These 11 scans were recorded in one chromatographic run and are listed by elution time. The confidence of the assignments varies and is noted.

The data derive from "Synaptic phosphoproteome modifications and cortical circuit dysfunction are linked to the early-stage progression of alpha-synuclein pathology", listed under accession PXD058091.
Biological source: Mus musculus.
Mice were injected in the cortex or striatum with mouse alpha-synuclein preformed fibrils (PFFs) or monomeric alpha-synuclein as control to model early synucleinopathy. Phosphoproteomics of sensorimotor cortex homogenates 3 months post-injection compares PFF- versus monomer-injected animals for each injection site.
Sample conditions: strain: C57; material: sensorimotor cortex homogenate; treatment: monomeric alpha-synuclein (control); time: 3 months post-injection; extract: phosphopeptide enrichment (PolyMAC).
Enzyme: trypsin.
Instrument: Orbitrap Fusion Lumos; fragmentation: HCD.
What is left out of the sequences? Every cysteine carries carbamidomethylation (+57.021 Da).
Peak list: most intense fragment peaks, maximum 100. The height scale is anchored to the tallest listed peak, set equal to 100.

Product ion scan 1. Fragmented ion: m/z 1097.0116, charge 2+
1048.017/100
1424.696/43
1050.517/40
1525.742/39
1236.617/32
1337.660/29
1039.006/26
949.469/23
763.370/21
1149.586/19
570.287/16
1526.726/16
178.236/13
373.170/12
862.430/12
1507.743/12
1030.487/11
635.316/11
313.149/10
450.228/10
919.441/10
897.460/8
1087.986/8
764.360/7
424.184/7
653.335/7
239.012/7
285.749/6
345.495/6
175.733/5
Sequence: KEDS[Phospho]KTSTSVTSVNQASTSR
Posterior probability: 95%
Runners-up: -
Bond coverage: 11 of 19
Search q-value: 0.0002
Protein: Gamma-aminobutyric acid type B receptor subunit 2 (Gabbr2, Q80T41)
Species: Mus musculus
Fragment assignments:
b3	373.170
y4	450.228
b5-H3PO4	570.287
y7	763.370
y8	862.430
y18-H3PO4++	919.441
y9	949.469
precursor-H3PO4++	1048.017
y10	1050.517
precursor-H2O++	1087.986
y11	1149.586
y12	1236.617
y13	1337.660
y14	1424.696
y15-H2O	1507.743
y15	1525.742

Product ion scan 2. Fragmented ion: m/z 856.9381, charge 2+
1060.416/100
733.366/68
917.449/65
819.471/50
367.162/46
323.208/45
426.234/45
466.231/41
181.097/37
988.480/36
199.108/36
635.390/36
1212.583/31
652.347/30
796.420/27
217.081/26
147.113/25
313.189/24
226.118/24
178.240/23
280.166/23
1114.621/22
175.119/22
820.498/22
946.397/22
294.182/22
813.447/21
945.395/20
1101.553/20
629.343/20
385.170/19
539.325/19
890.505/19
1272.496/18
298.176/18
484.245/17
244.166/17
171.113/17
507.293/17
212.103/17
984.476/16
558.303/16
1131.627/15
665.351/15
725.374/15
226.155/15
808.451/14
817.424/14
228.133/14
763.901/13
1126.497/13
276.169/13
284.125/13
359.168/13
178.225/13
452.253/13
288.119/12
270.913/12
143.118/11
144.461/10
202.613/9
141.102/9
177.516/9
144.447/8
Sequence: ADPTVQLAPSPPKS[Phospho]PK
Posterior probability: 99%
Runners-up: -
Bond coverage: 10 of 15
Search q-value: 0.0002
Protein: Protein piccolo (Pclo, Q9QYX7)
Species: Mus musculus
Fragment assignments:
y1	147.113
y2-H2O	226.155
y2	244.166
internal PTV-H2O	280.166
b3	284.125
internal PTV	298.176
y3-H3PO4	313.189
internal PPK	323.208
b4-H2O	367.162
b4	385.170
internal PTVQ	426.234
b5-H2O	466.231
b5	484.245
internal PSPPK	507.293
y6-H3PO4	635.390
b7	725.374
y6	733.366
y14++	763.901
b8	796.420
y8-H3PO4	819.471
y9-H3PO4	890.505
y8	917.449
y9	988.480
y10	1101.553
y11-NH3	1212.583

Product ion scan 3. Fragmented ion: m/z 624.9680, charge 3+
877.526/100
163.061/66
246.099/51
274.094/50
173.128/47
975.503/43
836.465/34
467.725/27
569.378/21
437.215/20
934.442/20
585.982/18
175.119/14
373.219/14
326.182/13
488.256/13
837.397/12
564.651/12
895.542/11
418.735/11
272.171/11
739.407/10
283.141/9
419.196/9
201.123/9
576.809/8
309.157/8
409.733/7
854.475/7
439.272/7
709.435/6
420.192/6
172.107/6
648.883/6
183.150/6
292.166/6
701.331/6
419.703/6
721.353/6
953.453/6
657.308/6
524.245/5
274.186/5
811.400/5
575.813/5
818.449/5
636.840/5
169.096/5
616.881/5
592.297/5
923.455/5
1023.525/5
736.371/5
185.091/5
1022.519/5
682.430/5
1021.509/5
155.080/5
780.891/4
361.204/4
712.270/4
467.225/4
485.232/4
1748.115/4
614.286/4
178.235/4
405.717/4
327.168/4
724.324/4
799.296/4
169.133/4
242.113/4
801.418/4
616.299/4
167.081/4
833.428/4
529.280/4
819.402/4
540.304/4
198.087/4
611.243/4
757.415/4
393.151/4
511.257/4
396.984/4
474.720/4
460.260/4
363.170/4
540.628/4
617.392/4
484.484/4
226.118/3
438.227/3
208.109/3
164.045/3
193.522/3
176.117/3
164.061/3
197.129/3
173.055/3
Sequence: SIGSASPGPGQPPLS[Phospho]SPTR
Posterior probability: 50%
Runners-up: SIGSASPGPGQPPLSS[Phospho]PTR, probability 45%
Too few site-determining ions to place the modification firmly.
Protein: Palmitoyltransferase ZDHHC5 (Zdhhc5, Q8VDZ4)
Species: Mus musculus
Fragment assignments for the first candidate:
a2	173.128
y1	175.119
b2	201.123
internal SPG	242.113
internal PGQ	283.141
internal PGPG	309.157
b4-H2O	327.168
y3	373.219
y8-H3PO4++	418.735
y7++	419.196
internal PGPGQ	437.215
y4	460.260
y8++	467.725
b6-H2O	485.232
y5-H3PO4	529.280
precursor-H3PO4+++	592.297
y13-H3PO4++	636.840
b9-H2O	736.371
y7-H3PO4	739.407
b10	811.400
y8-H3PO4	836.465
y7	837.397
y8	934.442

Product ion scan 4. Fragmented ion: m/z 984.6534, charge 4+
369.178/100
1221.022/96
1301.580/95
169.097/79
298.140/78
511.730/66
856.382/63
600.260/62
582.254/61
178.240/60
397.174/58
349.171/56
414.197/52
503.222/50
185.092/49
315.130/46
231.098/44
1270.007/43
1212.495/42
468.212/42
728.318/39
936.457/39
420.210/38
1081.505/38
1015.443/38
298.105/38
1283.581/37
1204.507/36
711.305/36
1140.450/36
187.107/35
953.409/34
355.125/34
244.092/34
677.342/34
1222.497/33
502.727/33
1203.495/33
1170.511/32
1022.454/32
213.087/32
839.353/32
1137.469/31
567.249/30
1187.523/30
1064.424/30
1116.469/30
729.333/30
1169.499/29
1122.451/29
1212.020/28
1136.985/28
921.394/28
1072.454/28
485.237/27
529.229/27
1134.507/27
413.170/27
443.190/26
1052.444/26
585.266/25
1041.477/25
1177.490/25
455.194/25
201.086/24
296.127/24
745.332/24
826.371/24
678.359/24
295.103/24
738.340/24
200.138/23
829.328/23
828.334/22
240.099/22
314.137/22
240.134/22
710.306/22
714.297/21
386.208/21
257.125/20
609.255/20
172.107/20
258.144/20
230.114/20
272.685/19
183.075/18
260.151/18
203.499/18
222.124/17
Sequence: QADVADQQTTELPAENGETENQS[Phospho]PAS[Phospho]EEEKEAKSD
Posterior probability: 75%
Runners-up: QADVADQQTTELPAENGET[Phospho]ENQSPAS[Phospho]EEEKEAKSD, probability 15%
Too few site-determining ions to place the modification firmly.
Protein: Non-histone chromosomal protein HMG-14 (Hmgn1, P18608)
Species: Mus musculus
Fragment assignments for the first candidate:
a2	172.107
b2-NH3	183.075
b3-NH3	298.105
internal PAE	298.140
b3	315.130
y3	349.171
b4-NH3	397.174
b4	414.197
y4	420.210
internal ADQQ	443.190
y8++	468.212
b5	485.237
y10-H3PO4++	567.249
b6-H2O	582.254
b6	600.260
y6	677.342
b7-H2O	710.306
b7-NH3	711.305
b7	728.318
b8-NH3	839.353
b8	856.382
b11-H2O	1169.499
b11-NH3	1170.511
b11	1187.523
b12-NH3	1283.581
y12-H3PO4	1301.580

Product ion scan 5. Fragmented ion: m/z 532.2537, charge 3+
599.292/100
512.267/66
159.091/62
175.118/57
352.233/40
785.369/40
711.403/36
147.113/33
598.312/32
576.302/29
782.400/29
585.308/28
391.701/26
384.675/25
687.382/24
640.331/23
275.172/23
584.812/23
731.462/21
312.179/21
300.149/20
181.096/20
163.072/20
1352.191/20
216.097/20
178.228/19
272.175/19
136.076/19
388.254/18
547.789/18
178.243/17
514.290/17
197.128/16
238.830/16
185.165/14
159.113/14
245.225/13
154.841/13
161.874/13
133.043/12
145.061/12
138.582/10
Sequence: no reliable match

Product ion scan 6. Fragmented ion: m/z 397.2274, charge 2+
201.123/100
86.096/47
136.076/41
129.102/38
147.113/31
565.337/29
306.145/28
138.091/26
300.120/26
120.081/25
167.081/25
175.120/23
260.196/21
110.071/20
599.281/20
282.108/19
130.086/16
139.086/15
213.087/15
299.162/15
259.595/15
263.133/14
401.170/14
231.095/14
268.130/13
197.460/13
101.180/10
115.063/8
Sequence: none found

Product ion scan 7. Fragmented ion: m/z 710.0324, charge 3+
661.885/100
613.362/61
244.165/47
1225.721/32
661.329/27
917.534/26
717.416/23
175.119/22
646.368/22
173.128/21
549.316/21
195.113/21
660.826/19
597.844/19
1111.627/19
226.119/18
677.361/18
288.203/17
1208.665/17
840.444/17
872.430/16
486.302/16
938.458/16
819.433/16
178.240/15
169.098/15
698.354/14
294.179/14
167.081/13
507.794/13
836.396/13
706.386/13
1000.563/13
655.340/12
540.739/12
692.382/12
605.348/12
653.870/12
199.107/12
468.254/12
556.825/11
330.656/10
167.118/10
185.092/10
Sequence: LRDQY[Phospho]M[Oxidation]KPRQVSELIR
Posterior probability: 30%
Runners-up: -
Fragment assignments:
y1	175.119
y2	288.203
y9++	549.316
y10++	613.362
precursor-H3PO4+++	677.361
y13++	872.430
y8	1000.563
y10	1225.721

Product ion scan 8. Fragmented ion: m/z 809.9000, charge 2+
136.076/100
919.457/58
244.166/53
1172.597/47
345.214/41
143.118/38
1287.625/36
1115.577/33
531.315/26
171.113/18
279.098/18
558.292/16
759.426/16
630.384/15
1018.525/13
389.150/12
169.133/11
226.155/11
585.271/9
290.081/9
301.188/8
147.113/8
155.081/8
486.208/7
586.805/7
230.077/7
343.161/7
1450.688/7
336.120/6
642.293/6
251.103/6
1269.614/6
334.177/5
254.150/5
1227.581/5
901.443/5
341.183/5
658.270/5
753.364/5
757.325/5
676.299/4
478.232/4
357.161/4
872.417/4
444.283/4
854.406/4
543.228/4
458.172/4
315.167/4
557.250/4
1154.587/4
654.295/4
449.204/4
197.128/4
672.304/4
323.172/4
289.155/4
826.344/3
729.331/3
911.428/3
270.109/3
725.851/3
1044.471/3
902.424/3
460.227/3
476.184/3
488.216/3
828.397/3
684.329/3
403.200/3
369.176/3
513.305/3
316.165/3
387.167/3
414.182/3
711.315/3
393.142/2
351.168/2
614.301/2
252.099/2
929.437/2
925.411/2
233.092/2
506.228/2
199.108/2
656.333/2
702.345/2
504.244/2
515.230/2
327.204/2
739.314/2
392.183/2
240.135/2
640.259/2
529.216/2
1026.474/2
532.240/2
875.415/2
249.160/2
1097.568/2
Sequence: none found

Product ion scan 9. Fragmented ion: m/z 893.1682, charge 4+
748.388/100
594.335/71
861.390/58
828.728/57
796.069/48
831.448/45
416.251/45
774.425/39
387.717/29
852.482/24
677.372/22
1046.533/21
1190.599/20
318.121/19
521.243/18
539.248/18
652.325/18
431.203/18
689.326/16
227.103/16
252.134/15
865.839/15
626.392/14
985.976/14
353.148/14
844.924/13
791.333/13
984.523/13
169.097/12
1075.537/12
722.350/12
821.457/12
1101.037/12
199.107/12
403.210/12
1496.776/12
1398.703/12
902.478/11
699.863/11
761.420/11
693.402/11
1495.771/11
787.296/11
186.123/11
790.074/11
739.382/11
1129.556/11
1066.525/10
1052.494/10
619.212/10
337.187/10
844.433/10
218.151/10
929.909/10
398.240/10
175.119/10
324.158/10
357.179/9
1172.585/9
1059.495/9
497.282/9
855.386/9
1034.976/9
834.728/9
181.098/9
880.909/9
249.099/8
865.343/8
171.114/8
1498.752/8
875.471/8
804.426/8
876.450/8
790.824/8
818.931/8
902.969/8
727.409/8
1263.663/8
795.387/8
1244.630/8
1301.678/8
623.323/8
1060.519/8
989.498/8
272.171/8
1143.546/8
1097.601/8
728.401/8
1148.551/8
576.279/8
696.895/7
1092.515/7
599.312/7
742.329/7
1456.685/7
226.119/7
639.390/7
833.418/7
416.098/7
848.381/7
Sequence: EQVVT[Phospho]PPAASDIPADS[Phospho]PAPAPPGPTGSAGPPGPPGPR
Posterior probability: 75%
Runners-up: EQVVTPPAAS[Phospho]DIPADS[Phospho]PAPAPPGPTGSAGPPGPPGPR, probability 10%
Too few site-determining ions to place the modification firmly.
Protein: SH3-containing GRB2-like protein 3-interacting protein 1 (Sgip1, Q8VD37)
Species: Mus musculus
Fragment assignments for the first candidate:
y1	175.119
internal AGP	226.119
internal PPG	252.134
y2	272.171
internal PPAA	337.187
b3	357.179
y8++	387.717
internal PPAASD	539.248
internal PADS[Phospho]PA	619.212
y7	677.372
y16++	699.863
y17-H2O++	739.382
y17++	748.388
y8	774.425
b8-H3PO4	804.426
y9	831.448
b9-H3PO4	875.471
y10	902.478
y11	989.498
y12	1046.533
y13-H2O	1129.556
b12-H3PO4	1190.599
y14	1244.630
y15	1301.678
y16	1398.703
b14	1456.685
y17	1495.771
y17 13C	1496.776

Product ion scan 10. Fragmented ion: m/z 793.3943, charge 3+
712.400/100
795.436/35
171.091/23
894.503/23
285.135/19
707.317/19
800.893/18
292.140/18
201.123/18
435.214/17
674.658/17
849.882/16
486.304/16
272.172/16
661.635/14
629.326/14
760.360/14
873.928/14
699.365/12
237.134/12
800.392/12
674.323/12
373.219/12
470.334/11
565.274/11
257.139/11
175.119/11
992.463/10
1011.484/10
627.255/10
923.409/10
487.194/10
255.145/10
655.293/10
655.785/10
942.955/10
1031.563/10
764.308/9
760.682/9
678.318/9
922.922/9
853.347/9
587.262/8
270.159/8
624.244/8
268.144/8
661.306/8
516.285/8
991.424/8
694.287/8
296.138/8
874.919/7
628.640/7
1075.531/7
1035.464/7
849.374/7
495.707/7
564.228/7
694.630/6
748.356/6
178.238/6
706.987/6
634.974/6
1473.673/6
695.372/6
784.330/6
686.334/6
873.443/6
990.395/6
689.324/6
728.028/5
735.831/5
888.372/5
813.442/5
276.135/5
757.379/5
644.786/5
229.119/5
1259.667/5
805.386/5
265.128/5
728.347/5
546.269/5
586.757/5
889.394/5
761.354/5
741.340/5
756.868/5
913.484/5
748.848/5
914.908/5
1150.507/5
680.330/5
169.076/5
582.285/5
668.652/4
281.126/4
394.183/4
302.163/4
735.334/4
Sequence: unassigned

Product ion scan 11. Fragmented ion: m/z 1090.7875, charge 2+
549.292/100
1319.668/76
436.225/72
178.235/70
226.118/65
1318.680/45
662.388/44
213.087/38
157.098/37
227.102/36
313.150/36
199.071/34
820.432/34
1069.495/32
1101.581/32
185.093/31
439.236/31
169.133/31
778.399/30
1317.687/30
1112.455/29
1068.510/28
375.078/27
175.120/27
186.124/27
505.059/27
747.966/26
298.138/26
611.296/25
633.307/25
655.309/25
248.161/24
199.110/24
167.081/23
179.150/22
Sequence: not identified